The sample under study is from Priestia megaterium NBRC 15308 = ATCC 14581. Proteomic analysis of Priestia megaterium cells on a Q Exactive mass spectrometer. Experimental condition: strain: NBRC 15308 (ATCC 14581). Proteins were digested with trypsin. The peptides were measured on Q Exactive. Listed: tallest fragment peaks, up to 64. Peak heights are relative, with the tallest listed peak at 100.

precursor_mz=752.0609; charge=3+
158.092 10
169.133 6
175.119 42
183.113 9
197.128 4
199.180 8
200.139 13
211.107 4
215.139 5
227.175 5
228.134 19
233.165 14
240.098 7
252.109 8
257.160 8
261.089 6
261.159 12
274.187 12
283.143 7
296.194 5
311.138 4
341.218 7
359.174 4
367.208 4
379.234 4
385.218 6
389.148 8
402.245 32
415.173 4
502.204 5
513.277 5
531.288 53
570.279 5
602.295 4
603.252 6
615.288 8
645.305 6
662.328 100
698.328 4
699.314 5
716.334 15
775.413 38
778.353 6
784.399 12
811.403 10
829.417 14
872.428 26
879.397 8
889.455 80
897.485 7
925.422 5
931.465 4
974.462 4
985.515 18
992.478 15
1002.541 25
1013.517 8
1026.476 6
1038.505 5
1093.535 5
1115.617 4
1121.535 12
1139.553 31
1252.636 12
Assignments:
y1 +R 175.119
y2 +V 274.187
y3 +Q 402.245
y4 +E 531.288
y5 +M 662.328
y6 +L 775.413
y7 +N 889.455
y8 +L 1002.541
y9 +L 1115.617
b2 +LT 215.139
b5 +SYH 602.295
b6 +N 716.334
b7 +L 829.417
b8 +Y 992.478
b9 +F 1139.553
b9^2 570.279
b10 +L 1252.636
y1-NH3 158.092
y2-NH3 257.160
y3-NH3 385.218
y4-H2O 513.277
y5-NH3 645.305
y7-NH3 872.428
y8-NH3 985.515
b2-H2O 197.128
b6-H2O 698.328
b6-NH3 699.314
b7-H2O 811.403
b9-H2O 1121.535
int(LL-CO) 199.180
int(NL-CO) 200.139
int(LL) 227.175
int(NL) 228.134
int(FL-CO) 233.165
int(HN) 252.109
int(ME) 261.089
int(FL) 261.159
int(YF-CO) 283.143
int(YF) 311.138
int(LLN) 341.218
int(NLM) 359.174
int(MEQ) 389.148
int(YHN) 415.173
int(SYHN) 502.204
Interpretation: LTSYHNLYFLLNLMEQVR, probability 99%
Mods: none | Formula: C104H160N26O28S | Monoisotopic mass: 2253.1616 Da | Precursor mass error: -0.3 ppm | Intensity explained: 86% | Bonds covered: 14 of 17 | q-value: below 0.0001 | Neutral mass: 2253.161 Da | Stretches of unproven order: L1-T2, S3-H5